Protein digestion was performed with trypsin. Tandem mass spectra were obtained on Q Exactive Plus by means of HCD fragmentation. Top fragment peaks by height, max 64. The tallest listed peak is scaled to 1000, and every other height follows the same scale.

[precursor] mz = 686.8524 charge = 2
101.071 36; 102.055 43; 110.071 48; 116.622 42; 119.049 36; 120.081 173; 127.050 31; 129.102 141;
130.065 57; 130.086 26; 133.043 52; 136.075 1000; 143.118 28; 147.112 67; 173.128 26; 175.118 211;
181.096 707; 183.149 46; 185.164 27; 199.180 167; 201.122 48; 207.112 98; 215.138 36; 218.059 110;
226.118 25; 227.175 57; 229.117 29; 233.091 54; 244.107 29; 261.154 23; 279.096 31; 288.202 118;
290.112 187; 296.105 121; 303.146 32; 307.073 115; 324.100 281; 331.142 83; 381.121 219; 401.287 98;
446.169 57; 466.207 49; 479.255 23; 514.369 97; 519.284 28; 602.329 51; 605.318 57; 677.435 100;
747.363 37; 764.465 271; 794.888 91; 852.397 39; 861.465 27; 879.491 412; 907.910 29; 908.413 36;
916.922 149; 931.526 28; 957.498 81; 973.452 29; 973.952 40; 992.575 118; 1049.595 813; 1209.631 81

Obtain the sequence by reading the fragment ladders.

Precursor m/z 686.8524 at 2+ works out to 1371.690 Da neutral mass.

y ions read from the C-terminal end; the starting point is water plus a proton (19.018):
y1 175.118: +156.100 = R
y2 288.202: +113.084 = L/I
y3 401.287: +113.085 = L/I
y4 514.369: +113.082 = L/I
y5 677.435: +163.066 = Y
y6 764.465: +87.030 = S
y7 879.491: +115.026 = D
y8 992.575: +113.084 = L/I
y9 1049.595: +57.020 = G
y10 1209.631: +160.036 = C(+57.02)
Subtracting the last y ion from MH+: 163.07 = Y

The b ions, taken from the N-terminus, build up from a proton (1.007):
b2 324.100: +323.093 = a gap that may be C(+57.02) + Y (this step gives no order)
b3 381.121: +57.021 = G

The matched peptide reads YC[Carbamidomethyl]GLDSYLILR and has a calculated mass of 1371.686 Da. The steps do not tell L from I, so the letters chosen there are not shown by the ladders.

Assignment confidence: high, 99%
Assigned peaks:
- 133.043: imm C(cam)
- 136.075: imm Y
- 175.118: y1
- 199.180: internal LI-CO
- 201.122: internal LD-CO
- 218.059: internal C[Carbamidomethyl]G
- 227.175: internal LI
- 229.117: internal LD
- 288.202: y2
- 296.105: a2
- 324.100: b2
- 331.142: internal C[Carbamidomethyl]GL
- 381.121: b3
- 401.287: y3
- 446.169: internal C[Carbamidomethyl]GLD
- 514.369: y4
- 605.318: y10 2+
- 677.435: y5
- 764.465: y6
- 879.491: y7
- 992.575: y8
- 1049.595: y9
- 1209.631: y10